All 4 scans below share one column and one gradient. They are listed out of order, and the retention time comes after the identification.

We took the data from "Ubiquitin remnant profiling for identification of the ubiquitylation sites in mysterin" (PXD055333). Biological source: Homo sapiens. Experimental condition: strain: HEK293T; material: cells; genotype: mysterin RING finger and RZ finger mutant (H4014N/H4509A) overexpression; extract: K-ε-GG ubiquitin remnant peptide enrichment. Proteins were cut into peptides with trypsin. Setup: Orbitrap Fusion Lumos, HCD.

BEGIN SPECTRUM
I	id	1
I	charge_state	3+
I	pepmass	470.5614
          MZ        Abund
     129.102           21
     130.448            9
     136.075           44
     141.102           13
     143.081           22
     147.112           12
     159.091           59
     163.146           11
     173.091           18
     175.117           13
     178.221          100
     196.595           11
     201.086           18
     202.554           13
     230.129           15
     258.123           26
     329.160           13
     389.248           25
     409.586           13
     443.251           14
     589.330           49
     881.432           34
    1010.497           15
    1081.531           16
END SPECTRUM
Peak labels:
ion	m/z
y1 +K	147.112
y2 +K(gg)	389.248
y4 +AE	589.330
y6 +YE	881.432
y8 +AE	1081.531
b2 +AA	143.081
b3 +W	329.160
y1-H2O	129.102
AE-CO internal	173.091
AE internal	201.086
AW-CO internal	230.129
AW internal	258.123
Y immonium	136.075
W immonium	159.091
Ranking:
1. AAWAEYEAEK(gg)K	firm
Recorded at 46.0 min

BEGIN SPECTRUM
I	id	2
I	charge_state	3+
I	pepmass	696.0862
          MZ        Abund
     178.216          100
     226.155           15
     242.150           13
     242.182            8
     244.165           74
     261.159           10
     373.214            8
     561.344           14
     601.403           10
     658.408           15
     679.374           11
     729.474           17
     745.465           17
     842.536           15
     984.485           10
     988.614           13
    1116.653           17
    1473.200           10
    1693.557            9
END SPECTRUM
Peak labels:
ion	m/z
y2 +PK	244.165
y5 +FAV	561.344
y7 +AL	745.465
y9 +EK(gg)	1116.653
b2 +KL	242.182
b5 +FLV	601.403
b6 +Q	729.474
b7 +L	842.536
y2-H2O	226.155
QL internal	242.150
LF internal	261.159
Ranking:
1. KLFLVQLQEK(gg)ALFAVPK	firm
Recorded at 85.1 min

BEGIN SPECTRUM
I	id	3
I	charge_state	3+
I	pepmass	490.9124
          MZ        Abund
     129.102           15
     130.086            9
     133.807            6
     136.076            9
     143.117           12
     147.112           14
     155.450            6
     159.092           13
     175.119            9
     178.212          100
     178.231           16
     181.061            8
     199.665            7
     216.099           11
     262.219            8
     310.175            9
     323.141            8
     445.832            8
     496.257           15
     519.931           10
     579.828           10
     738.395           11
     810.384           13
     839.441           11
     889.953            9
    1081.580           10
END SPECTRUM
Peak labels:
ion	m/z
y1 +K	147.112
y2 +Y	310.175
y3 +W	496.257
y4 +K(gg)	738.395
y5 +T	839.441
y7 +EL	1081.580
b2 +SQ	216.099
y1-H2O	129.102
y1-NH3	130.086
Y immonium	136.076
W immonium	159.092
Ranking:
1. SQSSELTK(gg)WYK	firm
Recorded at 51.9 min

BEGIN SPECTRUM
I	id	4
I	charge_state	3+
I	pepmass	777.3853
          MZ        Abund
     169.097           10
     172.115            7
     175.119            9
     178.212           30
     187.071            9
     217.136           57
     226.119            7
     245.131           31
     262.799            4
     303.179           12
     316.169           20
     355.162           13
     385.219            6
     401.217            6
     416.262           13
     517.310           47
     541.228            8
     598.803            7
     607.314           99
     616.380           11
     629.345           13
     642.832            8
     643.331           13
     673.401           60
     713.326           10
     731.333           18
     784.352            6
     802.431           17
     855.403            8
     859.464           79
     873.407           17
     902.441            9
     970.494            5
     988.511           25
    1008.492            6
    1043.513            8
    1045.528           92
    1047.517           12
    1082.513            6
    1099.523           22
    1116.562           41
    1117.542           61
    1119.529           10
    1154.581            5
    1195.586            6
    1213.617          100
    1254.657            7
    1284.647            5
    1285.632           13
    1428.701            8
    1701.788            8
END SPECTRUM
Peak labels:
ion	m/z
y1 +R	175.119
y2 +Q	303.179
y3 +L	416.262
y4 +T	517.310
y5 +V	616.380
y6 +G	673.401
y8 +GE	859.464
y9 +E	988.511
y10 +G	1045.528
y11 +A	1116.562
y12 +P	1213.617
y12++	607.314
y13 +A	1284.647
y13++	642.832
y15 +GS	1428.701
y21++	1043.513
b2 +ML	245.131
b3 +A	316.169
b5 +AK(gg)	629.345
b8 +SAD	902.441
b11 +GSA	1117.542
b13 +PA	1285.632
y9-H2O	970.494
y12-NH3++	598.803
b11-H2O	1099.523
a2	217.136
AP internal	169.097
AD internal	187.071
PAG internal	226.119
PAGE internal	355.162
AAK(gg) internal	385.219
AK(gg)S internal	401.217
PAGEGE internal	541.228
Ranking:
1. MLAAK(gg)SADGSAPAGEGEGVTLQR	firm
Recorded at 54.5 min